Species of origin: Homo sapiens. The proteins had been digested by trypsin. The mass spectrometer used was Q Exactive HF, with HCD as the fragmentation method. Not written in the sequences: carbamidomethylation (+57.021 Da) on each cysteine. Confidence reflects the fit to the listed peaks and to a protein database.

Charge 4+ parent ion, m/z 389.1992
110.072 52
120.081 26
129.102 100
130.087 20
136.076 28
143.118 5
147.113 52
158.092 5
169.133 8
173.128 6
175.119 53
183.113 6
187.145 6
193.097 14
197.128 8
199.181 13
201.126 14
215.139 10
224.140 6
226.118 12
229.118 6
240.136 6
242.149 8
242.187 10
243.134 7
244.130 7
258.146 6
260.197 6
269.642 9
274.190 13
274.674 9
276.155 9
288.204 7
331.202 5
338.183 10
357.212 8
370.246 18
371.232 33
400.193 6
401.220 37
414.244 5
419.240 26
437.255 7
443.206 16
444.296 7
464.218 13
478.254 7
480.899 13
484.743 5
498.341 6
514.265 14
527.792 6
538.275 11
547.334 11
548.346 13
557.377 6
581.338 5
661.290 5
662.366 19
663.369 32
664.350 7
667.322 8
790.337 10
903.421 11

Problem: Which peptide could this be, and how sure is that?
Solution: LIERDPYEHPER
Match probability: 0.99
Next best: none

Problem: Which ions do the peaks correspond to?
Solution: 175.119 -> y1, 401.220 -> y3, 538.275 -> y4, 269.642 -> y4^2, 667.322 -> y5, 464.218 -> y7^2, 400.193 -> y9^3, 443.206 -> y10^3, 480.899 -> y11^3, 158.092 -> y1-17, 199.181 -> a2, 514.265 -> internal IERD, 110.072 -> H immonium, 136.076 -> Y immonium

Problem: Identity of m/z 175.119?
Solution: m/z 175.119 is due to y1, that is, the last residue (R), charge 1+.